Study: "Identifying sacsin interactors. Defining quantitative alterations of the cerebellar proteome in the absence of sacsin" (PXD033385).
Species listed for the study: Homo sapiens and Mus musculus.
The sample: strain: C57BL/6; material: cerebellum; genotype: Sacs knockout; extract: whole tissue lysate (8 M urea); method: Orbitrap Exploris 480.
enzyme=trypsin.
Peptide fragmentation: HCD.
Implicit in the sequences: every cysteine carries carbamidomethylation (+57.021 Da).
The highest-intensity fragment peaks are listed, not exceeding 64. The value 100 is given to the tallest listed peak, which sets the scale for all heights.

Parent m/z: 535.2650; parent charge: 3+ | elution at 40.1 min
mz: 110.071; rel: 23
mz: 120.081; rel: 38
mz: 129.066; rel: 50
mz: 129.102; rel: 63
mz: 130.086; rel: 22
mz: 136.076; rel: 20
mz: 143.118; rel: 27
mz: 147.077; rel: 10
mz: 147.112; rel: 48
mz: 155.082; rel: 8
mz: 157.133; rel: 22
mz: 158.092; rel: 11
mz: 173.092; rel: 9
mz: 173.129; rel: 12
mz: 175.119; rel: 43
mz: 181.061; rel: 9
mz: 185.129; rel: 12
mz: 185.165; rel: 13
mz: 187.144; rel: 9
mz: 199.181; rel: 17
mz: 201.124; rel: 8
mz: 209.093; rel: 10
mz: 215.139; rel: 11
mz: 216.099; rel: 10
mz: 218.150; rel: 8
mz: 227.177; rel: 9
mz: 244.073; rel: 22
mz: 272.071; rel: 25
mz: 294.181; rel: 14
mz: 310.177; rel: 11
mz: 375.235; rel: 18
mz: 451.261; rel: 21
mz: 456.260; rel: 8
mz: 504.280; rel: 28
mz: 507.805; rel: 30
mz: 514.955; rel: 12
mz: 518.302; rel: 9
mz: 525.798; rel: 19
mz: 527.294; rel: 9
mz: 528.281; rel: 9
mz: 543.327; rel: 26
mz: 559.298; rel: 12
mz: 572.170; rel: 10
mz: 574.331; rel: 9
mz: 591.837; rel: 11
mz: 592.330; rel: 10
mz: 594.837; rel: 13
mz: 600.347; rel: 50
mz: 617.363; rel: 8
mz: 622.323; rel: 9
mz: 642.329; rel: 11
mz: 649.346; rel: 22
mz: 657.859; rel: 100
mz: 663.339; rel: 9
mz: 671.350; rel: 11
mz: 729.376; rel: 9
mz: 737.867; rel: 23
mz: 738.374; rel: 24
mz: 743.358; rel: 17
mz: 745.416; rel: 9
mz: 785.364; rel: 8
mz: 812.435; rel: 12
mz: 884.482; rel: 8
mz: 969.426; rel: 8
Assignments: y1 at 175.119; y3 at 375.235; y4 at 504.280; y5 at 617.363; y6 at 745.416; y7^2 at 451.261; y8^2 at 507.805; y9^2 at 543.327; y10^2 at 600.347; y11^2 at 657.859; y12^2 at 737.867; y1-NH3 at 158.092; y7-NH3 at 884.482; y10-NH3^2 at 591.837; y11-NH3^2 at 649.346; y12-NH3^2 at 729.376; b2-H2O at 272.071; b5-H2O at 572.170; b8-H2O at 969.426; int. RQLE at 527.294; y12^2 M+1 at 738.374
Proposed peptide: ECDNALRQLETVR
How sure: 99%
PTMs: only the fixed ones; Monoisotopic mass: 1602.7784 Da; Precursor error: -3.3 ppm; Intensity explained: 41%; Protein match: Talin-1 (Tln1, P26039); Position in protein: 1362-1374; Protein's organism: Mus musculus; Precursor neutral mass: 1602.773 Da; Order not shown by the fragments: T11-V12